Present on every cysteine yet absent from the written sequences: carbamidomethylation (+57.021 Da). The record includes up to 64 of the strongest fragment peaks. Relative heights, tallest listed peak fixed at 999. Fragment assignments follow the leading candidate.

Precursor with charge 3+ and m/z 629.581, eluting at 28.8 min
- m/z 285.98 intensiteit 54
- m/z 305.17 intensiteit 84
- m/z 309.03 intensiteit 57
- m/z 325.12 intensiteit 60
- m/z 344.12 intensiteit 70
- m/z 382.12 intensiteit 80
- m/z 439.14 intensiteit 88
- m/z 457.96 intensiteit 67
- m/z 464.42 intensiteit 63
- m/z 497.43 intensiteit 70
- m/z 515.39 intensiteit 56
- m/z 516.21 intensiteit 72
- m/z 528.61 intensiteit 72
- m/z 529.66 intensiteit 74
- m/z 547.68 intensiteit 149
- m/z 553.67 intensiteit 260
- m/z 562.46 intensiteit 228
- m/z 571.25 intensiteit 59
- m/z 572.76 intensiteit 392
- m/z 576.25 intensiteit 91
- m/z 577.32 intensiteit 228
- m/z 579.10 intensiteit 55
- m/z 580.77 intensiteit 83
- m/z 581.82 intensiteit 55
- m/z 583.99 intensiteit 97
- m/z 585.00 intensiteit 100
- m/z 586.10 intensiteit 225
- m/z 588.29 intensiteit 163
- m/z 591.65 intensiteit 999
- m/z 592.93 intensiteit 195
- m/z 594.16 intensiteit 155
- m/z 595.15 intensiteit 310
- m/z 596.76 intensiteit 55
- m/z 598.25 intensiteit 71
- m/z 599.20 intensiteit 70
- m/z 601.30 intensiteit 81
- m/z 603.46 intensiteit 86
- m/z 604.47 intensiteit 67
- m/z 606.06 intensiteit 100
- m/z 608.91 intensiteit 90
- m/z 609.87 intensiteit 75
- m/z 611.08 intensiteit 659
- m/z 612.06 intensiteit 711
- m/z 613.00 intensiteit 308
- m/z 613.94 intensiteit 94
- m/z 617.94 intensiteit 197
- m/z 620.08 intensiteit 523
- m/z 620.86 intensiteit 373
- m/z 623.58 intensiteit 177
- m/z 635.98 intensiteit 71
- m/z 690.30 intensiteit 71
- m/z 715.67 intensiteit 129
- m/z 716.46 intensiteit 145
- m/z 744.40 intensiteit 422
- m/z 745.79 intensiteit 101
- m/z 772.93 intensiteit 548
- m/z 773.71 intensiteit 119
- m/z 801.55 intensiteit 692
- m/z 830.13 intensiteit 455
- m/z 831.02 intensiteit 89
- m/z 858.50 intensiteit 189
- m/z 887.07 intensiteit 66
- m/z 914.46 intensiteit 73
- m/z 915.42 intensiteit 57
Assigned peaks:
b5 285.98
b6-H2O 325.12
b7-H2O 382.12
b8-H2O or y8++ 439.14
y10++ 562.46
y17+++ 572.76
y18+++ 591.65
y5 603.46
y11++ 635.98
y6 690.30
y12++ 715.67
y13++ 744.40
y14++ 772.93
y15++ 801.55
y16++ 830.13
y17++ 858.50
y18++ 887.07
Leading candidate: GGGGGGGGCFSCGESGHFSR (99%)
Modified residues: only the fixed ones
Molecular formula: C74H107N27O28S2
Monoisotopic mass: 1885.7220 Da
Explained intensity: 39%
Precursor neutral mass: 1885.721 Da
Order taken from the database: S11-E14, G16-R20

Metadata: Only two runs are present: one labelled as a control and one labelled 'PDSSalt', probably a salt treatment or a different sample type. The proteins were cleaved with trypsin. How were the ions fragmented? By CID. Fragment m/z values are accurate only to about 0.5.